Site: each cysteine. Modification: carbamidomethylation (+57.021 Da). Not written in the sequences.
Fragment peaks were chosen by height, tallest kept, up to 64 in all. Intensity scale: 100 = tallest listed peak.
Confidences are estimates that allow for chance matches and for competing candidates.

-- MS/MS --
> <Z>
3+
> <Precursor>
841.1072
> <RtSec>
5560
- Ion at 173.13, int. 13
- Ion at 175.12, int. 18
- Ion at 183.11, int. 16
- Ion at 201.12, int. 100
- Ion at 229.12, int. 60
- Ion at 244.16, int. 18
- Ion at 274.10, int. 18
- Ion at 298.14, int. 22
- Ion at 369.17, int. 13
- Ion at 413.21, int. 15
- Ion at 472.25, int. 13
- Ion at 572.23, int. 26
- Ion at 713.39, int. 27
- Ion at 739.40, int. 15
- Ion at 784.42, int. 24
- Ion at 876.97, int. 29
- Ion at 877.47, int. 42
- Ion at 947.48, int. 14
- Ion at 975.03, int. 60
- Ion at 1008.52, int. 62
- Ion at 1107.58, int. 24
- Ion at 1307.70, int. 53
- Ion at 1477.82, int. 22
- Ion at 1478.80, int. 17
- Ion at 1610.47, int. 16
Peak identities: y1 at 175.12, y7 at 713.39, y8 at 784.42, y10 at 1008.52, y11 at 1107.58, y13 at 1307.70, y15 at 1477.82, y15++ at 739.40, y17++ at 876.97, y19++ at 975.03, b2 at 229.12, b3-H2O at 298.14, b4-H2O at 369.17, a2 at 201.12, internal SAD at 274.10, internal PVFQ at 472.25, y17++ iso1 at 877.47
Suggested sequence: DLSADAPVFQGLSLVSHAPGEALAR (prob. 90%)
Chemical formula: C111H177N31O36
Calculated mass: 2520.2973 Da
Bonds covered: 10 of 24

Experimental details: The biological material was derived from Homo sapiens. Conditions of this sample: clinical group: rheumatoid arthritis; material: CD4+ T cells; method: LC-MS/MS Q Exactive. Fragmentation: HCD.